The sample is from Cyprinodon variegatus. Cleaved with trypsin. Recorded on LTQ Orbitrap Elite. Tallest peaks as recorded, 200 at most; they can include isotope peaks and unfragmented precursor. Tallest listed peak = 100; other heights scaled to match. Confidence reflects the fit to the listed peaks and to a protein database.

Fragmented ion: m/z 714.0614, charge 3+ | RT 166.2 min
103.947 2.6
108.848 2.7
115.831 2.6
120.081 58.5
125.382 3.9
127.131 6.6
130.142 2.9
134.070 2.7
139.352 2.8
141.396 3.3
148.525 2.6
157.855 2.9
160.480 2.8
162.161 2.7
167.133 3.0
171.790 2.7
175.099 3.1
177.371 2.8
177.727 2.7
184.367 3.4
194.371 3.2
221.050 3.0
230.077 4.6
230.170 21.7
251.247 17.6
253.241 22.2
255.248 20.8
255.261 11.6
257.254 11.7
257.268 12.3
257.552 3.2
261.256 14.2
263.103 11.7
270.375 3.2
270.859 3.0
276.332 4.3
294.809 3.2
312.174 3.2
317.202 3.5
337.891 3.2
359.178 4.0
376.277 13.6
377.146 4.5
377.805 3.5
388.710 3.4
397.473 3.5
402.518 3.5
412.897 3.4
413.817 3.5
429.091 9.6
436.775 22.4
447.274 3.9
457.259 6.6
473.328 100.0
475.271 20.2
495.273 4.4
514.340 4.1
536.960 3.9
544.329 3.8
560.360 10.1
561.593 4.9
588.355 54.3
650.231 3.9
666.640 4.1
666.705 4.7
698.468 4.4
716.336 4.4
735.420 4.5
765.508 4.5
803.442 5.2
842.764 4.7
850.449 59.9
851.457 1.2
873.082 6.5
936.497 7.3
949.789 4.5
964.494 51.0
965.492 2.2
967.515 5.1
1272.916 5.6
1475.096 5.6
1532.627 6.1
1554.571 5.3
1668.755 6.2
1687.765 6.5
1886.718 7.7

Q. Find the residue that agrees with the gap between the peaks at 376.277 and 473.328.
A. Subtraction gives 97.051, which matches the residue mass of proline (P) (97.053).

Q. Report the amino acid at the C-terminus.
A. Lysine (K).

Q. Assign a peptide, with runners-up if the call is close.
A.
1. [+229.1629]-SGTIFDNFLITNDPK[+229.1629] - very strong, 99%

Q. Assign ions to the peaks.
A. 120.081 imm F, 127.131 reporter ion, 130.142 reporter ion, 230.077 internal-DN, 230.170 tag ion, 263.103 internal-FD, 317.202 b1, 376.277 y1, 377.146 internal-FDN, 447.274 a3, 457.259 b3-H2O, 473.328 y2, 475.271 b3, 560.360 a4, 588.355 b4, 735.420 b5, 803.442 y5, 850.449 b6, 851.457 b6 isotope, 936.497 a7, 964.494 b7, 965.492 b7 isotope

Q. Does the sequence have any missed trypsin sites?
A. Zero missed sites.

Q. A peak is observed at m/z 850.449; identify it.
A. The ion b6 gives the peak at m/z 850.449; it corresponds to the first 6 residues (SGTIFD), charge 1+.

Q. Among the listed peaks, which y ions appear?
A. y1, y2 and y5.

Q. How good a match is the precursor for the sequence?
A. Calc. m/z 714.0612, error +0.3 ppm.